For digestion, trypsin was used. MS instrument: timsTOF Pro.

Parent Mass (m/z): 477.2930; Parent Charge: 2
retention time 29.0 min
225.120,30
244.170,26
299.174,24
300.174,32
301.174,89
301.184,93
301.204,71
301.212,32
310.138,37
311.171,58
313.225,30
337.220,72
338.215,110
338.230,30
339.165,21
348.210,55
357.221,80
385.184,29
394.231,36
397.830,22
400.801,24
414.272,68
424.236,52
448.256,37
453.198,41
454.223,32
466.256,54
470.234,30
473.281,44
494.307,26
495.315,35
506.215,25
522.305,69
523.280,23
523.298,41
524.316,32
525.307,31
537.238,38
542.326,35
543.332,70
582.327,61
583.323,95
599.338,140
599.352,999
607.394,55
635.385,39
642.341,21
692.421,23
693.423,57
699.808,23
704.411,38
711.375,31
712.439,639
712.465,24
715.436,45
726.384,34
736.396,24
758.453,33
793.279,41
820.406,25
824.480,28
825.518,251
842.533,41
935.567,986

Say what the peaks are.
244.170 y2, 301.184 y3, 414.272 y4, 542.326 y5, 599.352 y6, 300.174 y6++, 712.439 y7, 825.518 y8, 525.307 y5-NH3, 582.327 y6-NH3, 348.210 y7-NH3++, 225.120 b2-NH3, 337.220 b3-H2O, 522.305 b5-H2O, 523.280 b5-NH3, 635.385 b6-H2O, 692.421 b7-H2O, 299.174 internal LGQ

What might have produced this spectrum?
1. QLLGQLGPK, probability 99%

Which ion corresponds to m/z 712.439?
That peak, m/z 712.439, is y7: the last 7 residues (LGQLGPK), charge 1+.

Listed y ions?
y2, y3, y4, y5, y6, y7 and y8.